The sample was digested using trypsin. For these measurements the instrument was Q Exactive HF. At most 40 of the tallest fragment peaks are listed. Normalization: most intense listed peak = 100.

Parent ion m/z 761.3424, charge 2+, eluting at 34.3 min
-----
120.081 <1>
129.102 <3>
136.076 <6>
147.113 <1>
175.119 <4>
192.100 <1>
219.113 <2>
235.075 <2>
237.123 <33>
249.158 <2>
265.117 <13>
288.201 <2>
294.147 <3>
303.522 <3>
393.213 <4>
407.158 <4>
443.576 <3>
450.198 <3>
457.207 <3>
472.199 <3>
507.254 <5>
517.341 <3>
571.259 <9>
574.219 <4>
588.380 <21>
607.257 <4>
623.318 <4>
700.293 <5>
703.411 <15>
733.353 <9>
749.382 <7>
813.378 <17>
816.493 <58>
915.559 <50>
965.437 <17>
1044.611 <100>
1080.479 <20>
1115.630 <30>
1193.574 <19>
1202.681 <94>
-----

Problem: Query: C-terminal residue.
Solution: Lysine, written K.

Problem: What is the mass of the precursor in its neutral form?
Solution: Multiplying (m/z − 1.00728) by 2 gives a neutral mass of 1520.670 Da.

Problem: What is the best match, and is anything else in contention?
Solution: TYLDTDLENYM(+15.99)K (confidence 99%)

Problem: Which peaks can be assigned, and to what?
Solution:
y1-18	129.102
Imm-Y	136.076
y1	147.113
a2	237.123
b2	265.117
y2	294.147
y3-64	393.213
y3	457.207
y4-64	507.254
y5	700.293
y6-64	749.382
y6	813.378
y9-64	1080.479
Apparently also in the isolation window: ATM(+15.99)SAEVLDALTKR (2+), giving y1 175.119, b4 407.158, y4 517.341, y5 588.380, y6 703.411, y7 816.493, y8 915.559, y10 1115.630